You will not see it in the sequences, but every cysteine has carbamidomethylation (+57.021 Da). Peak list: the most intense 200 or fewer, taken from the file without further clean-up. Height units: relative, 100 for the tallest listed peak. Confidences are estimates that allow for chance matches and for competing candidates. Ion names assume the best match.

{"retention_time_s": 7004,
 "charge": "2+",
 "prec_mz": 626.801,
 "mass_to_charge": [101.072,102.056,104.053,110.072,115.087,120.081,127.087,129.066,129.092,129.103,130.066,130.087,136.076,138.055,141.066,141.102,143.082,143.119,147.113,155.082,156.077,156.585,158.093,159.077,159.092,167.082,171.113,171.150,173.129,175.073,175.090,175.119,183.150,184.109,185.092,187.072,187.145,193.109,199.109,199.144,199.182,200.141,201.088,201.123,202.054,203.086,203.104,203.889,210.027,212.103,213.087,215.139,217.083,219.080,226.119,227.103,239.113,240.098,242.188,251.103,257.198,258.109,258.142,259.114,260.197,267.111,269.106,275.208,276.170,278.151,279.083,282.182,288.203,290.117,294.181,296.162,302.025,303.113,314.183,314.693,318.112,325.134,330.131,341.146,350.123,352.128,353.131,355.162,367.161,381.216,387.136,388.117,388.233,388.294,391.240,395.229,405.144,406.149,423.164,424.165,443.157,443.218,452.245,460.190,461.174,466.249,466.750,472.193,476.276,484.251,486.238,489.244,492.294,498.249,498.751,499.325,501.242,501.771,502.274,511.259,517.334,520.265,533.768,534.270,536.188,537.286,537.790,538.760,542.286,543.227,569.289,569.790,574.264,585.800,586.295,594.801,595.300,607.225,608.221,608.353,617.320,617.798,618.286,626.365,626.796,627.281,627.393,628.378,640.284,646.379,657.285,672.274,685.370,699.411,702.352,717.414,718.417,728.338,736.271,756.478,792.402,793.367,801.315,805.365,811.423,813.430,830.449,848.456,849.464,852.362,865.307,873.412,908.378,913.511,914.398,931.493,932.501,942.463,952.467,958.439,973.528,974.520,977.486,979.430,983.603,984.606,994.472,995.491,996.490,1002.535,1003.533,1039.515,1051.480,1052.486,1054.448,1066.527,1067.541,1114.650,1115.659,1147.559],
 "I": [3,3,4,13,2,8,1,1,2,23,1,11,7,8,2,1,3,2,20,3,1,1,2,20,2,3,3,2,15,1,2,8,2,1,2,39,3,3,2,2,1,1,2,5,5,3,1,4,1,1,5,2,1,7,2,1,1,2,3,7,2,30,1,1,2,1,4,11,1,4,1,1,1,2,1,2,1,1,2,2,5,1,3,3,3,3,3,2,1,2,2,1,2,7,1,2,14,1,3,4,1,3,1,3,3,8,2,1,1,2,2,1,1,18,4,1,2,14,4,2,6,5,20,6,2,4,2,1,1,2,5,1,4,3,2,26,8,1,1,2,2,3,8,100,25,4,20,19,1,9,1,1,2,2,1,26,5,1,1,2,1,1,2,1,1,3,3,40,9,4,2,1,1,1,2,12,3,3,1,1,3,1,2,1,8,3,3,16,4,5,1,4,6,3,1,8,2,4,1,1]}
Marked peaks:
147.113  y1
275.208  y2
388.294  y3
517.334  y4
646.379  y5
717.414  y6
848.456  y7
995.491  y8
498.249  y8²⁺
1066.527  y9
533.768  y9²⁺
569.289  y10²⁺
187.072  b2
258.109  b3
405.144  b4
536.188  b5
607.225  b6
736.271  b7
865.307  b8
129.103  y1-H2O
130.087  y1-NH3
257.198  y2-H2O
499.325  y4-H2O
699.411  y6-H2O
830.449  y7-H2O
931.493  y8-CH4SO
977.486  y8-H2O
466.249  y8-CH4SO²⁺
489.244  y8-H2O²⁺
1002.535  y9-CH4SO
501.771  y9-CH4SO²⁺
537.286  y10-CH4SO²⁺
240.098  b3-H2O
341.146  b4-CH4SO
387.136  b4-H2O
543.227  b6-CH4SO
801.315  b8-CH4SO
914.398  b9-CH4SO
159.077  a2
594.801  precursor-CH4SO²⁺
617.798  precursor-H2O²⁺
618.286  precursor-NH3²⁺
626.796  precursor²⁺
115.087  int(AA-CO)
143.082  int(AA)
175.090  int(MA-CO)
201.088  int(AE)
203.086  int(MA)
219.080  int(AM(ox))
242.188  int(LK)
279.083  int(M(ox)M)
290.117  int(AAM(ox))
330.131  int(AEE)
350.123  int(AM(ox)M)
443.218  int(AEEL)
461.174  int(MAEE)
102.056  immonium E
104.053  immonium M
259.114  b3+i
406.149  b4+i
466.750  y8-CH4SO²⁺+i
498.751  y8²⁺+i
502.274  y9-CH4SO²⁺+i
534.270  y9²⁺+i
537.790  y10-CH4SO²⁺+i
569.790  y10²⁺+i
595.300  precursor-CH4SO²⁺+i
718.417  y6+i
849.464  y7+i
932.501  y8-CH4SO+i
996.490  y8+i
1003.533  y9-CH4SO+i
Best candidate: DAAM(ox)MAEELKK [99%]
Monoisotopic mass: 1251.5839 Da | Cleavages seen: 10 of 10 | Observed mass: 1251.587 Da

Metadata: The sample was prepared from Homo sapiens. Sample details: run type: pooled QC; method: Q Exactive HF-X, label-free data-dependent acquisition, unfractionated. Protease for the digest: trypsin. Fragmentation was done with HCD.